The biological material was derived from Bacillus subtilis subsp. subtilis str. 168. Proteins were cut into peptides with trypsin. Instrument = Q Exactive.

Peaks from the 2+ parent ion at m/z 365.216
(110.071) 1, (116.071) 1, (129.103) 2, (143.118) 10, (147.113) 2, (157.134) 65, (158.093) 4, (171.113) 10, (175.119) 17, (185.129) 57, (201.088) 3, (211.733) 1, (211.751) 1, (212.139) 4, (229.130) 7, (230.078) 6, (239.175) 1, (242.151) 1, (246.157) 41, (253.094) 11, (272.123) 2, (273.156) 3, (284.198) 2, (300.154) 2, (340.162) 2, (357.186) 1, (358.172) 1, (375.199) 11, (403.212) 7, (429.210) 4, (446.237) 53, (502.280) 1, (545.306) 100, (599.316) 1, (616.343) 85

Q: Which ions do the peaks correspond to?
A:
m/z 143.118: internal-AV-CO
m/z 157.134: a2
m/z 158.093: y1-NH3
m/z 171.113: internal-AV
m/z 175.119: y1
m/z 185.129: b2
m/z 201.088: internal-AE
m/z 229.130: y2-NH3
m/z 242.151: internal-AVA
m/z 246.157: y2
m/z 272.123: internal-AEA
m/z 273.156: y5^2
m/z 284.198: b3
m/z 300.154: internal-VAE
m/z 357.186: y3-H2O
m/z 358.172: y3-NH3
m/z 375.199: y3
m/z 429.210: y4-NH3
m/z 446.237: y4
m/z 545.306: y5
m/z 599.316: y6-NH3
m/z 616.343: y6

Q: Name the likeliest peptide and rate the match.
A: IAVAEAR - near certain, 99%

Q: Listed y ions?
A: y1, y2, y3, y4, y5 and y6.

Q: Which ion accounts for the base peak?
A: The m/z 545.306 peak is y5, meaning the last 5 residues (VAEAR), charge 1+.